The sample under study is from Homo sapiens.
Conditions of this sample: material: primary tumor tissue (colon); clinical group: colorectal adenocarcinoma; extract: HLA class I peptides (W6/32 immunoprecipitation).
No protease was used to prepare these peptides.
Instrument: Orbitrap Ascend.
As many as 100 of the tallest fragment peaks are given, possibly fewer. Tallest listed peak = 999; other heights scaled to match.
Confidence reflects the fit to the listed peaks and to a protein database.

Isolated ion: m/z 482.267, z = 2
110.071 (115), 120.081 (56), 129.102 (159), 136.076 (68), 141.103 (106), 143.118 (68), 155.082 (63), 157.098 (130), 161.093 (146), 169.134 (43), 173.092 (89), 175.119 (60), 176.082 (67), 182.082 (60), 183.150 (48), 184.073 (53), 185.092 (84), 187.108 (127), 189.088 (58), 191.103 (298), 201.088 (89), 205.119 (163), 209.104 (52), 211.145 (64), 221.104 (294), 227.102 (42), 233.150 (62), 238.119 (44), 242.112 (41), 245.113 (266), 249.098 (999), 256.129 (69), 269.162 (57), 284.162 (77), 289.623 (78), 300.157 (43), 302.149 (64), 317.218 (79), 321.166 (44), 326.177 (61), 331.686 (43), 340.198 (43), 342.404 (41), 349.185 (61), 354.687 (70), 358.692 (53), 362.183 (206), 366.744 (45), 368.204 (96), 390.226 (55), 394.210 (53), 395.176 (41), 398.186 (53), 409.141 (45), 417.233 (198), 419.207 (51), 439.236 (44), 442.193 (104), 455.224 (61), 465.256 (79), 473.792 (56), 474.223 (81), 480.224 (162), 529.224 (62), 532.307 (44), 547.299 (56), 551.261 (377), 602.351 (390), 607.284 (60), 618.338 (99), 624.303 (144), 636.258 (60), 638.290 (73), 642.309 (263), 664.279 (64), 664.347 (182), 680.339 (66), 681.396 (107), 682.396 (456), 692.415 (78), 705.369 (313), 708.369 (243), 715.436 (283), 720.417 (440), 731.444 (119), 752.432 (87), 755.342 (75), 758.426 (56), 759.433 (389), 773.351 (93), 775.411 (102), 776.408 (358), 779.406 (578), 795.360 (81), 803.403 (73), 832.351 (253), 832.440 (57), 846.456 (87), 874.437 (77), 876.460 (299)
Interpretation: (pyro)-QHIGKPSTI (99%)
PTMs: cyclisation to pyroglutamate on the N-terminus
Matched intensity: 20%
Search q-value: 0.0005
Taxon: Homo sapiens
Residues whose order the peaks leave open: Q1-H2, P6-S7, T8-I9
Assigned peaks:
mz,ion
233.150,y2
417.233,y4
602.351,y6
715.436,y7
249.098,b2
362.183,b3
419.207,b4
547.299,b5
221.104,a2
110.071,Imm-H